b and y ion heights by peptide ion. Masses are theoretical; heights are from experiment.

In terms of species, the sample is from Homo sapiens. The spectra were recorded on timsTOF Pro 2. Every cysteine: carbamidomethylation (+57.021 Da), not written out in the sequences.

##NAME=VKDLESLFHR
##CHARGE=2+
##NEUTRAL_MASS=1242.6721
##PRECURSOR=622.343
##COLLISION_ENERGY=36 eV
m/e        RA         assignment
901.489    10000      y7
1016.516   7119       y8
343.198    5898       b3
659.362    4849       y5
456.282    3323       b4
585.324    3323       b5
788.405    2881       y6
572.330    2644       y4
312.178    2610       y2
459.246    1864       y3
1144.611   1593       y9
785.440    1559       b7
932.509    1423       b8
672.356    1356       b6

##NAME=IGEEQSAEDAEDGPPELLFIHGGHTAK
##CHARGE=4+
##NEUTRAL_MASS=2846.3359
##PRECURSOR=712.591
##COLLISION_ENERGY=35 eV
m/e        RA         assignment
844.941    10000      y16^2
959.395    9058       b9
710.391    8965       y13^2
787.428    8716       y15^2
715.326    5674       b7
557.257    4890       b5
758.917    4734       y14^2
967.511    4138       y9
429.198    3982       b4
300.155    3887       b3
597.343    3574       y11^2
644.289    3259       b6
707.358    3167       y7
218.150    3135       y2
1030.432   2883       b10
570.299    2664       y6
909.463    2664       y17^2
1002.495   2603       y19^2
1159.475   2603       b11
540.801    2351       y10^2
820.442    2163       y8
513.278    1975       y5
456.257    1943       y4
844.368    1912       b8
319.198    1849       y3
484.259    1818       y9^2
661.864    1661       y12^2
1419.774   1630       y13
1315.604   1348       b25^2
1331.523   1348       b13
1193.679   1223       y11
1274.502   1191       b12
1080.595   1129       y10
944.981    1097       y18^2
1067.016   721        y20^2

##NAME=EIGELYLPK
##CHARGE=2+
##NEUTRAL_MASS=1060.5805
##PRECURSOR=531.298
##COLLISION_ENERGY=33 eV
m/e        RA         assignment
819.461    10000      y7
633.397    3884       y5
300.155    3530       b3
357.250    3337       y3
762.440    3069       y6
244.166    2930       y2
520.313    2598       y4
932.545    1749       y8
818.429    1288       b7
429.198    826        b4
243.134    719        b2
705.345    569        b6
542.282    558        b5

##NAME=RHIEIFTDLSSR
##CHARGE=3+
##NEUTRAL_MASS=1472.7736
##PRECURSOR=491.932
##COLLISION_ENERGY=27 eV
m/e        RA         assignment
325.193    10000      b5^2
649.378    8418       b5
678.342    6367       y6
536.294    5181       b4
796.446    5073       b6
825.410    4785       y7
506.764    4424       b8^2
577.294    3958       y5
349.183    3813       y3
462.267    3813       y4
413.209    3345       y7^2
449.251    3093       b7^2
398.727    3022       b6^2
294.167    2734       b2
1012.521   2302       b8
897.494    2051       b7
938.494    971        y8
407.251    396        b3
1067.537   396        y9

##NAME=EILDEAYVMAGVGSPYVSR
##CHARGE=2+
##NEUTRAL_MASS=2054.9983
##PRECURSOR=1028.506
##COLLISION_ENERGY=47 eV
m/e        RA         assignment
765.389    10000      y7
921.479    7764       y9
1123.556   5176       y11
834.388    4150       b7
1064.497   3694       b9
600.288    3464       b5
992.516    3005       y10
864.457    2507       y8
708.367    2493       y6
1222.625   2466       y12
671.325    2156       b6
933.456    2142       b8
262.151    1941       y2
1291.624   1847       b12
361.219    1537       y3
621.336    1455       y5
1135.534   1401       b10
356.218    1281       b3
1456.725   1186       y14
243.134    1119       b2
1435.677   1064       b14
471.245    1051       b4
1385.688   889        y13
1192.555   553        b11
1585.768   526        y15
1348.645   310        b13
524.283    243        y4

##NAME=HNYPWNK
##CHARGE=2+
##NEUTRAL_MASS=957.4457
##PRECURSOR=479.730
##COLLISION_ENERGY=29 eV
m/e        RA         assignment
415.172    10000      b3
512.225    7246       b4
544.288    6533       y4
707.351    5039       y5
447.235    4646       y3
821.394    4646       y6
698.305    3938       b5
812.347    3149       b6

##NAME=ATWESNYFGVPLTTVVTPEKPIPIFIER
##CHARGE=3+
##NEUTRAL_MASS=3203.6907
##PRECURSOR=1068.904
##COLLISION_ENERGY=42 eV
m/e        RA         assignment
488.214    10000      b4
1103.646   7720       y20^2
669.893    6411       y11^2
689.289    5923       b6
1025.601   5815       y18^2
1056.442   5815       b9
1264.657   5654       b23^2
1315.733   4729       y23^2
575.246    4402       b5
852.352    4348       b7
720.417    4185       y12^2
1177.180   4131       y21^2
1075.135   3479       y19^2
1258.712   2881       y22^2
1155.510   2827       b10
999.421    1902       b8
984.588    978        y8

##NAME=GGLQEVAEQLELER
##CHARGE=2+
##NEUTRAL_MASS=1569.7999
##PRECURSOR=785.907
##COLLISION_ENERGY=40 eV
m/e        RA         assignment
916.473    10000      y7
987.511    7920       y8
1086.579   7427       y9
584.304    6782       b6
417.246    5396       y3
784.384    5146       b8
485.235    4900       b5
356.193    4653       b4
659.372    4604       y5
546.288    4307       y4
787.431    4209       y6
1025.526   3911       b10
1215.622   3862       y10
304.162    3762       y2
655.341    3762       b7
1154.569   3516       b11
912.442    2822       b9
1267.653   2228       b12
1343.680   1881       y11

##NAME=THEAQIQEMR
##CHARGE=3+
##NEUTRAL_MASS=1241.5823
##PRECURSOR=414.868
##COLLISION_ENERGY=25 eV
m/e        RA         assignment
368.156    10000      b3
563.261    7622       y4
567.252    5103       b5
435.202    4895       y3
306.159    4197       y2
439.194    2656       b4
676.345    2448       y5

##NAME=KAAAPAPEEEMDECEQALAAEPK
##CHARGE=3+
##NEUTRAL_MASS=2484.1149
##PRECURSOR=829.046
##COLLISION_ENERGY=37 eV
m/e        RA         assignment
699.404    10000      y7
510.303    8667       b6
628.366    7729       y6
444.245    5254       y4
563.266    4590       b11^2
929.385    4316       b17^2
827.462    4180       y8
956.505    4062       y9
865.441    3926       b9
685.301    3909       b13^2
497.746    3635       b10^2
373.208    3464       y3
680.806    3276       y12^2
368.703    2935       b8^2
893.867    2917       b16^2
1116.535   2747       y10
765.316    2678       b14^2
1125.525   2610       b11
515.282    2559       y5
558.771    2321       y10^2
746.326    2303       y13^2
988.417    2286       y17^2
620.779    2252       b12^2
1021.446   2252       b19^2
1072.462   2201       y19^2
994.484    2115       b10
736.399    2048       b8
623.293    1980       y11^2
1107.980   1963       y20^2
829.837    1946       b15^2
271.176    1912       b3
342.214    1912       b4
1360.605   1775       y12
607.356    1724       b7
244.166    1689       y2
1056.964   1689       b20^2
200.139    1621       b2
1245.578   1604       y11
414.235    1450       y8^2
985.927    1399       b18^2
875.369    1382       y15^2
1121.486   1313       b21^2
810.848    1279       y14^2
1240.551   1262       b12
1023.935   1212       y18^2
439.266    1058       b5
1491.645   990        y13
1529.625   922        b14
478.756    870        y9^2
1658.667   785        b15
939.890    768        y16^2
1369.594   717        b13

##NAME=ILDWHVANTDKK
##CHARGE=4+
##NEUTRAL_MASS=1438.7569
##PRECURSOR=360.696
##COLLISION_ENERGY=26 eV
m/e        RA         assignment
456.749    10000      y8^2
676.362    9155       y6
491.282    6221       y4
390.235    5322       y3
775.431    5073       y7
275.208    4180       y2
342.202    3582       b3
607.302    3582       y10^2
912.490    3135       y8
605.325    1990       y5